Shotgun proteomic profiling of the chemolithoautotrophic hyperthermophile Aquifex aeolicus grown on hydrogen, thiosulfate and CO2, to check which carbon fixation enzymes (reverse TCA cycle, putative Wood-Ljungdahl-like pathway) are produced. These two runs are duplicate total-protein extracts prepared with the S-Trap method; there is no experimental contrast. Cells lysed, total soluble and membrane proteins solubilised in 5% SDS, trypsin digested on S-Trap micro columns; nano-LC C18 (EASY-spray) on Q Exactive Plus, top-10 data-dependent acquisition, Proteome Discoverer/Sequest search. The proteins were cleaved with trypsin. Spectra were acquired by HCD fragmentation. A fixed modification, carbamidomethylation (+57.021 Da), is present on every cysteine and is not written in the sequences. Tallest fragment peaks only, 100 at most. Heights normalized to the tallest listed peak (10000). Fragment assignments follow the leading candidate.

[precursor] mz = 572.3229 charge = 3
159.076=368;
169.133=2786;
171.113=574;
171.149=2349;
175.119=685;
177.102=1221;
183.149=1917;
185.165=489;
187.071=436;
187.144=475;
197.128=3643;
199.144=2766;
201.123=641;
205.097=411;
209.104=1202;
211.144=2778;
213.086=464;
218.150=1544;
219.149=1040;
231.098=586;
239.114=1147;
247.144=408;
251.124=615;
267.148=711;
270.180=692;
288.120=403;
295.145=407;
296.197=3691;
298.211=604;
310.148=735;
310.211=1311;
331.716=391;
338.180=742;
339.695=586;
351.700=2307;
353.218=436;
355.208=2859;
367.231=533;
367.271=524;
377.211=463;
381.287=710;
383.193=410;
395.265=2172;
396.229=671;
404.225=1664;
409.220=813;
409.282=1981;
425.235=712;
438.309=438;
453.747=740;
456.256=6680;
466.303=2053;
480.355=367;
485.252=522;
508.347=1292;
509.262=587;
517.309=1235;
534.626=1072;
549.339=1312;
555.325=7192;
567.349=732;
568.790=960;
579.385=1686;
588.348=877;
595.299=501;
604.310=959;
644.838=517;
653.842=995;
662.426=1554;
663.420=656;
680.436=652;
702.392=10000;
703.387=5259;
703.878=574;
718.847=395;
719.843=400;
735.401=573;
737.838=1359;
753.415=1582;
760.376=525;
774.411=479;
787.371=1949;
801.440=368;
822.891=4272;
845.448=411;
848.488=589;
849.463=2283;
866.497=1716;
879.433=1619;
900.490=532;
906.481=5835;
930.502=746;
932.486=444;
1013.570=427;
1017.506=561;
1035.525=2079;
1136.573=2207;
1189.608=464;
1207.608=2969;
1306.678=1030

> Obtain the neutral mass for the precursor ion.
1713.947 Da, which is the difference m/z − 1.00728 multiplied by 3.

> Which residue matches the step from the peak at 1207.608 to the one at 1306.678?
gap=99.070; residue=valine (V); residue mass=99.068

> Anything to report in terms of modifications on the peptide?
No reportable modification.

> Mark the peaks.
218.150 (y2) | 355.208 (y3) | 456.256 (y4) | 555.325 (y5) | 702.392 (y6) | 351.700 (y6 2+) | 849.463 (y7) | 425.235 (y7 2+) | 906.481 (y8) | 453.747 (y8 2+) | 1035.525 (y9) | 1136.573 (y10) | 568.790 (y10 2+) | 1207.608 (y11) | 604.310 (y11 2+) | 1306.678 (y12) | 653.842 (y12 2+) | 801.440 (y15 2+) | 534.626 (y15 3+) | 211.144 (b2) | 310.211 (b3) | 409.282 (b4) | 508.347 (b5) | 579.385 (b6) | 680.436 (b7) | 866.497 (b9) | 1013.570 (b10) | 201.123 (y2-NH3) | 338.180 (y3-NH3) | 1017.506 (y9-H2O) | 509.262 (y9-H2O 2+) | 1189.608 (y11-H2O) | 595.299 (y11-H2O 2+) | 644.838 (y12-H2O 2+) | 662.426 (b7-H2O) | 848.488 (b9-H2O) | 183.149 (a2) | 381.287 (a4) | 480.355 (a5) | 159.076 (int EG-CO) | 169.133 (int PV-CO) | 171.113 (int VA) | 171.149 (int VV-CO) | 177.102 (int GF-CO) | 187.071 (int EG) | 197.128 (int PV) | 199.144 (int VV) | 205.097 (int GF) | 209.104 (int HA) | 213.086 (int TE-H2O) | 219.149 (int FV-CO) | 231.098 (int TE) | 239.114 (int TH) | 247.144 (int FV) | 267.148 (int FF-CO) | 270.180 (int VVA) | 288.120 (int TEG) | 295.145 (int FF) | 296.197 (int PVV) | 298.211 (int VVV) | 310.148 (int THA) | 395.265 (int PVVV) | 409.220 (int VTHA) | 466.303 (int PVVVA) | 485.252 (int FVTH) | 567.349 (int PVVVAT)

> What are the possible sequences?
LPVVVATEGFFVTHAK - very strong, 99%